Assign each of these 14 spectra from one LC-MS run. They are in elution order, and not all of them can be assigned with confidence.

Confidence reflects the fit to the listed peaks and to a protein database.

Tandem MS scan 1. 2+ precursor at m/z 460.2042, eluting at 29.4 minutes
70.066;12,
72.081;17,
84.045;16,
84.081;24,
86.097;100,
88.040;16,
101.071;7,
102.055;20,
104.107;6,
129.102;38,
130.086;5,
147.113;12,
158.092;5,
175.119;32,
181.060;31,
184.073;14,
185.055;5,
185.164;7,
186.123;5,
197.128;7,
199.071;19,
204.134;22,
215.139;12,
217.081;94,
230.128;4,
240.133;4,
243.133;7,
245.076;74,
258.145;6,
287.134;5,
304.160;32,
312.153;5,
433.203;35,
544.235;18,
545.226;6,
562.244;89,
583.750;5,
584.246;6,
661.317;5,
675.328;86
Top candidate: DEIEEER
Reliability: 0.98
Could also be: none
Modified residues: none | Molecular formula: C36H58N10O18 | Explained intensity: 70%
Peak assignments: {"imm(E-H2O)": 84.045, "imm(L/I)": 86.097, "a1+": 88.040, "imm(E)": 102.055, "y1-NH3+": 158.092, "y1+": 175.119, "int(EI-CO)": 215.139, "a2+": 217.081, "int(EI)": 243.133, "b2+": 245.076, "y2-NH3+": 287.134, "y2+": 304.160, "y3+": 433.203, "y4-H2O+": 544.235, "y4+": 562.244, "y5+": 675.328}

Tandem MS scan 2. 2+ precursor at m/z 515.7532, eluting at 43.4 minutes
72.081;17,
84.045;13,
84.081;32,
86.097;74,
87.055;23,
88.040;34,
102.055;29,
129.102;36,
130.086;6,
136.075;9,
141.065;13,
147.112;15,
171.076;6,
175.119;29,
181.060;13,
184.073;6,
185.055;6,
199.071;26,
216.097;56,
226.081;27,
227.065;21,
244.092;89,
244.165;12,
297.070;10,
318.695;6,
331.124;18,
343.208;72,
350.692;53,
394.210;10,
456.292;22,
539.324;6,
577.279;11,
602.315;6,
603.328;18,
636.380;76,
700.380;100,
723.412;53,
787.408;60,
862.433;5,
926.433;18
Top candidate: NESPM(ox)IPAR
Reliability: 0.99
Could also be: none
Modified residues: oxidation on M5 | Molecular formula: C42H71N13O15S | Explained intensity: 75%
Peak assignments: {"imm(E-H2O)": 84.045, "imm(L/I)": 86.097, "a1+": 87.055, "imm(E)": 102.055, "y1+": 175.119, "a2+": 216.097, "b2-H2O+": 226.081, "b2-NH3+": 227.065, "b2+": 244.092, "y6-CH4SO++": 318.695, "b3+": 331.124, "y3+": 343.208, "y6++": 350.692, "y7++": 394.210, "y4+": 456.292, "y5+": 603.328, "y6-CH4SO+": 636.380, "y6+": 700.380, "y7-CH4SO+": 723.412, "y7+": 787.408}

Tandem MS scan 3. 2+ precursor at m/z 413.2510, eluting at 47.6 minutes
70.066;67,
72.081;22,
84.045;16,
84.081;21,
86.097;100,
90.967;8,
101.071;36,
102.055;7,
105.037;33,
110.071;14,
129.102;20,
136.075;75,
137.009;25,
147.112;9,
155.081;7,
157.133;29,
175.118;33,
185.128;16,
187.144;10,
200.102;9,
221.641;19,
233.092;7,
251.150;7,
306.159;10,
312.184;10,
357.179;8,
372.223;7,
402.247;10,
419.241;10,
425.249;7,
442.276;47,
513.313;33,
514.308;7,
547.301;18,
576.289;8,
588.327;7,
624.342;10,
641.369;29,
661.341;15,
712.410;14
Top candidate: LAQAPGLR
Reliability: 0.99
Could also be: none
Modified residues: none | Molecular formula: C36H64N12O10 | Explained intensity: 56%
Peak assignments: {"imm(P)": 70.066, "imm(Q-NH3)": 84.045, "imm(L/I)": 86.097, "imm(Q)": 101.071, "int(PG)": 155.081, "a2+": 157.133, "y1+": 175.118, "b2+": 185.128, "int(AQ)": 200.102, "y4++": 221.641, "y4-NH3+": 425.249, "y4+": 442.276, "y5+": 513.313, "y6-NH3+": 624.342, "y6+": 641.369, "y7+": 712.410}

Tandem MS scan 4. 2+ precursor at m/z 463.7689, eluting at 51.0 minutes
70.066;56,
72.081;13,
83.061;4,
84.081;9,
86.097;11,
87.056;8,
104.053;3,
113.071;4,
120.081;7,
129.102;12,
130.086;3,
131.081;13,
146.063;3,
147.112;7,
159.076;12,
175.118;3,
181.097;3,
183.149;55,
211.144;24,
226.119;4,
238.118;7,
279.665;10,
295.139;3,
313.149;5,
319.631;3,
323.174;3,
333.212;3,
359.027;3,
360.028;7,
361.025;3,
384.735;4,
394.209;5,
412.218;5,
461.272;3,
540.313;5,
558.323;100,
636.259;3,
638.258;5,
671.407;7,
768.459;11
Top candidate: ASPLPGASVK
Reliability: 0.99
Could also be: none
Modified residues: none | Molecular formula: C41H71N11O13 | Explained intensity: 85%
Peak assignments: {"imm(P)": 70.066, "imm(V)": 72.081, "imm(K-NH3)": 84.081, "imm(L/I)": 86.097, "y1-H2O+": 129.102, "y1-NH3+": 130.086, "a2+": 131.081, "y1+": 147.112, "b2+": 159.076, "int(PL-CO)": 183.149, "int(PL)": 211.144, "int(PGA)": 226.119, "b3-H2O+": 238.118, "y6++": 279.665, "int(PGAS)": 313.149, "y3+": 333.212, "y8++": 384.735, "int(PGASV)": 412.218, "y5+": 461.272, "y6-H2O+": 540.313, "y6+": 558.323, "y7+": 671.407, "y8+": 768.459}

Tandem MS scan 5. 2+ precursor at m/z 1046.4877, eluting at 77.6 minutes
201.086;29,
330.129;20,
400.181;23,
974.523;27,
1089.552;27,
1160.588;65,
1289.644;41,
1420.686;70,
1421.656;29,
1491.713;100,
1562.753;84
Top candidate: AEEAAEAELMEAWASTARR
Reliability: 0.60
Could also be: none
Peak assignments: {"b2+": 201.086, "b3+": 330.129, "y12+": 1420.686, "y13+": 1491.713}

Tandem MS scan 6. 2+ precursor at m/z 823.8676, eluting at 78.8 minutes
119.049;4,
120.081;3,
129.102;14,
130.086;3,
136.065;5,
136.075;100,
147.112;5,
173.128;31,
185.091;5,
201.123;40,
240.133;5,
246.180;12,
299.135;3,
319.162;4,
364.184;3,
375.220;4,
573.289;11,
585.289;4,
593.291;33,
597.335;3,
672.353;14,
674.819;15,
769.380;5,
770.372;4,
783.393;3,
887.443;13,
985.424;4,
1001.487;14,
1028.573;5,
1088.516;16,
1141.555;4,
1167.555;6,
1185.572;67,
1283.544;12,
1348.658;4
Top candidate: SLYPSNSQVS(ph)EEVK
Reliability: 0.99
Could also be: none
Modified residues: phosphorylation on S10 | Molecular formula: C67H108N17O29P | Explained intensity: 88%
Peak assignments: {"y1-H2O+": 129.102, "y1-NH3+": 130.086, "imm(Y)": 136.075, "y1+": 147.112, "a2+": 173.128, "int(PS)": 185.091, "b2+": 201.123, "y2+": 246.180, "int(PSN)": 299.135, "b3+": 364.184, "y3+": 375.220, "y5-H3PO4+": 573.289, "y11-H3PO4++": 593.291, "y6-H3PO4+": 672.353, "y12-H3PO4++": 674.819, "y8-H3PO4+": 887.443, "y8+": 985.424, "y9-H3PO4+": 1001.487, "y10-H3PO4+": 1088.516, "y11-H3PO4+": 1185.572, "y11+": 1283.544}

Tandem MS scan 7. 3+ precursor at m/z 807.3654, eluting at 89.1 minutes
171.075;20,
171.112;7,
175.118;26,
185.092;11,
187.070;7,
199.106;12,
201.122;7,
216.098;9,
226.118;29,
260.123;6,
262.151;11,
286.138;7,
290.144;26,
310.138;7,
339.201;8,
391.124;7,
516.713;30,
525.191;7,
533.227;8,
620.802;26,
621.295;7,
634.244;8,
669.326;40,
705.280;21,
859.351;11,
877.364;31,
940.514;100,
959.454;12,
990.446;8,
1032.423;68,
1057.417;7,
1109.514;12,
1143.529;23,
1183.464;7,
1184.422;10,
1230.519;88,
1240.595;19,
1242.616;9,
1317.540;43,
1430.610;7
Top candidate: QSYGESPQLLSPTPTEGDQDDR
Reliability: 0.90
Could also be: none
Modified residues: none | Molecular formula: C100H154N28O42 | Explained intensity: 58%
Peak assignments: {"int(PT-CO)": 171.112, "y1+": 175.118, "int(SP)": 185.092, "int(GE)": 187.070, "int(PT)": 199.106, "int(LS)": 201.122, "b2+": 216.098, "int(PQ)": 226.118, "int(SPT)": 286.138, "y2+": 290.144, "int(PQL)": 339.201, "y9++": 516.713, "y4+": 533.227, "b6-H2O+": 634.244, "y6+": 705.280, "b8-H2O+": 859.351, "b8+": 877.364, "b9+": 990.446, "y9+": 1032.423, "y11+": 1230.519, "y12+": 1317.540}

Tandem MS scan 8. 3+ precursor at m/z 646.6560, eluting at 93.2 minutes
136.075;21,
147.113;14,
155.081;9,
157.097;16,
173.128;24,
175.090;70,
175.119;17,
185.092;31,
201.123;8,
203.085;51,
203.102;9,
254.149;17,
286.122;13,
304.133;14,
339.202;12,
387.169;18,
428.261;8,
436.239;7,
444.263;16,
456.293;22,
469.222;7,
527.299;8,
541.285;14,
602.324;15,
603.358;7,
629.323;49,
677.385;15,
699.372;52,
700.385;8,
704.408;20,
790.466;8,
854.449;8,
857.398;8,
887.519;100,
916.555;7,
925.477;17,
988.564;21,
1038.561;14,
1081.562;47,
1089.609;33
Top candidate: AMVSPFHSPPSTPSSPGVR
Reliability: 0.90
Could also be: none
Modified residues: none | Molecular formula: C85H132N24O26S | Explained intensity: 36%
Peak assignments: {"a2+": 175.090, "y1+": 175.119, "b2+": 203.085, "int(PGV)": 254.149, "y4+": 428.261, "int(SPFH)": 469.222, "y11++": 541.285, "y6+": 602.324, "y7+": 699.372, "b8+": 857.398, "y11+": 1081.562}

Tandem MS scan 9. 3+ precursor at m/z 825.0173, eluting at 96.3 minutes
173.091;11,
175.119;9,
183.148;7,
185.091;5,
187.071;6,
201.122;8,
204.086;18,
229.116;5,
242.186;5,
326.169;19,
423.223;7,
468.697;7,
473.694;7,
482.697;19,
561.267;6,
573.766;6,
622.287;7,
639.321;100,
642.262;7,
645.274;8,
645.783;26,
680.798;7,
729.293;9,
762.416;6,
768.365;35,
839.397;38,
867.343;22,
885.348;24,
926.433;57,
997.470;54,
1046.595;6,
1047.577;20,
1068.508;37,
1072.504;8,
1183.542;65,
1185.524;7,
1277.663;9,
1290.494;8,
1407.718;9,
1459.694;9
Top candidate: TAAC(cam)HTSSS(ph)PPIDAASAEPYGFR
Reliability: 0.75
Could also be: TAAC(cam)HTSS(ph)SPPIDAASAEPYGFR, probability 0.25
Too few site-determining ions to place the modification firmly.
Peak assignments under the best match: {"b2+": 173.091, "y1+": 175.119, "int(DA)": 187.071, "int(ID-CO)": 201.122, "int(ID)": 229.116, "int(PID)": 326.169, "int(PPID)": 423.223, "y5-NH3+": 622.287, "y5+": 639.321, "b6+": 642.262, "b7+": 729.293, "y6+": 768.365, "y7+": 839.397, "b9-H3PO4+": 885.348, "y8+": 926.433, "y9+": 997.470, "y10+": 1068.508, "y11+": 1183.542, "b12+": 1290.494}

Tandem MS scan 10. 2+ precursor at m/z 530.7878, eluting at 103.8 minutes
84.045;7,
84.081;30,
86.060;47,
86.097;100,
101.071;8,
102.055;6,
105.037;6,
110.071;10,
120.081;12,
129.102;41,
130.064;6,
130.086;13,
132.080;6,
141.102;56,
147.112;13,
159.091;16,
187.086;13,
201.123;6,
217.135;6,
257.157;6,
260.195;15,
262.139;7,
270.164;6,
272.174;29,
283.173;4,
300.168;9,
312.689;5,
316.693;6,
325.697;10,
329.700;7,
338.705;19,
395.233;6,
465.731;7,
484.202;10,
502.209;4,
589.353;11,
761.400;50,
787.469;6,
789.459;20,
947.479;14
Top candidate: LWGDVTEIK
Reliability: 0.99
Could also be: none
Modified residues: none | Molecular formula: C49H77N11O15 | Explained intensity: 56%
Peak assignments: {"imm(E-H2O)": 84.045, "imm(K-NH3)": 84.081, "imm(L/I)": 86.097, "imm(E)": 102.055, "y1-H2O+": 129.102, "y1-NH3+": 130.086, "y1+": 147.112, "imm(W)": 159.091, "int(VT)": 201.123, "y2+": 260.195, "a2+": 272.174, "b2+": 300.168, "y8-NH3++": 465.731, "y5+": 589.353, "y7+": 761.400, "y8+": 947.479}

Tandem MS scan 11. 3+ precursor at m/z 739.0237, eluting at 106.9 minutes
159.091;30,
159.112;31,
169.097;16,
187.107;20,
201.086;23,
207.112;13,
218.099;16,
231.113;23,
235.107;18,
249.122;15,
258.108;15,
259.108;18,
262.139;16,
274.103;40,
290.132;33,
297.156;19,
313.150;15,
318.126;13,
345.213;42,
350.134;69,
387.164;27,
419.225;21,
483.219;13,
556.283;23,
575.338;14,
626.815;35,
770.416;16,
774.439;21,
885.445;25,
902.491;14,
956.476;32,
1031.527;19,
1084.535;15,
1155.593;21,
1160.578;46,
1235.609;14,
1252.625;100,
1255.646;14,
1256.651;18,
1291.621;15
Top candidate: SGEAGVSFDLPAQADTLHSANK
Reliability: 0.90
Could also be: none
Modified residues: none | Molecular formula: C94H147N27O35 | Explained intensity: 44%
Peak assignments: {"int(GEA)": 258.108, "b3+": 274.103, "int(PAQ)": 297.156, "int(SFD)": 350.134, "y4+": 419.225, "b6-H2O+": 483.219, "y5+": 556.283, "y12++": 626.815, "y7+": 770.416, "y8+": 885.445, "y9+": 956.476, "y10+": 1084.535, "y12-NH3+": 1235.609, "y12+": 1252.625}
Likely interfering peptide: WMEEQAQSLIDK [z=2] - y2+ 262.139, b2+ 318.126, y5+ 575.338, y7+ 774.439, y8+ 902.491, y10+ 1160.578, y11+ 1291.621

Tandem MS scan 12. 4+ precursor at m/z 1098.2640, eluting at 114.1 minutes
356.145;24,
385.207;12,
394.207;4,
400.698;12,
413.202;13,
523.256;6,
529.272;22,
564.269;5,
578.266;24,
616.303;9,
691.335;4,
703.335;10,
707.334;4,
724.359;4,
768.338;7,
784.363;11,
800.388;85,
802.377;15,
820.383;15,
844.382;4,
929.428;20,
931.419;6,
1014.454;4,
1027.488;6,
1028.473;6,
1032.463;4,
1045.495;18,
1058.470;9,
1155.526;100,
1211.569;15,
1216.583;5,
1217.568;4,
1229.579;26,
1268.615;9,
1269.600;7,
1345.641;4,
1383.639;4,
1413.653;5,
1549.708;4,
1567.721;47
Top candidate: EFQTGKEPQPSPPAQETGYSTLAQSYPSDLPEEPSSPQER
Reliability: 0.90
Could also be: none
Modified residues: none | Molecular formula: C190H285N49O71 | Explained intensity: 87%
Peak assignments: {"int(PEE)": 356.145, "int(PPAQ)": 394.207, "y7++": 400.698, "int(PSDL)": 413.202, "b9++": 523.256, "y4+": 529.272, "y10++": 578.266, "y5+": 616.303, "b6+": 691.335, "y6+": 703.335, "y14++": 784.363, "y7+": 800.388, "b7-H2O+": 802.377, "b7+": 820.383, "y8+": 929.428, "b9-H2O+": 1027.488, "b9-NH3+": 1028.473, "b9+": 1045.495, "y9+": 1058.470, "y10+": 1155.526, "b11-H2O+": 1211.569, "b11+": 1229.579, "y11+": 1268.615, "y12+": 1383.639, "y14-H2O+": 1549.708, "y14+": 1567.721}

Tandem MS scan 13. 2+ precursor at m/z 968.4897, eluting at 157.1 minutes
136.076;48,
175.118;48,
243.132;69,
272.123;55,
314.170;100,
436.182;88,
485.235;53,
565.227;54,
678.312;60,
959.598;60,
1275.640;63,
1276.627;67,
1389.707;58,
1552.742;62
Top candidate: LEAAYLDLQQILEC(cam)EK
Reliability: 0.90
Could also be: none
Modified residues: carbamidomethylation on C14 | Molecular formula: C85H138N20O29S | Explained intensity: 67%
Peak assignments: {"imm(Y)": 136.076, "b2+": 243.132, "int(EAA)": 272.123, "b3+": 314.170, "y3+": 436.182, "int(DLQQ)": 485.235, "y4+": 565.227, "y5+": 678.312, "y10+": 1275.640}

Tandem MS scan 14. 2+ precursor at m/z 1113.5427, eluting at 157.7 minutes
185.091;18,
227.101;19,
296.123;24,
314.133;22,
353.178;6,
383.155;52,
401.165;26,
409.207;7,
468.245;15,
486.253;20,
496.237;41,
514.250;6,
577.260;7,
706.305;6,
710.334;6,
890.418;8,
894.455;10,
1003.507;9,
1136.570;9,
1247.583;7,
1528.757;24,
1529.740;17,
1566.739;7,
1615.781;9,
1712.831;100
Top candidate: SPESLPSPALEDIAIEWEDK
Reliability: 0.99
Could also be: none
Modified residues: none | Molecular formula: C99H152N22O36 | Explained intensity: 85%
Peak assignments: {"b2+": 185.091, "int(PE)": 227.101, "b3-H2O+": 296.123, "b3+": 314.133, "int(PSPA)": 353.178, "b4-H2O+": 383.155, "b4+": 401.165, "a5+": 486.253, "b5-H2O+": 496.237, "b5+": 514.250, "y4+": 577.260, "y5+": 706.305, "y7+": 890.418, "y8+": 1003.507, "y10+": 1247.583, "y13+": 1528.757, "y14+": 1615.781, "y15+": 1712.831}

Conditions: The study covers Macaca mulatta and Rattus norvegicus. Experimental condition: material: dorsolateral prefrontal cortex; time: 19.5 years of age; age group: aged, low tau phosphorylation; extract: heat-stable fraction, total lysate (unenriched). The digestion used trypsin. MS instrument: Q Exactive.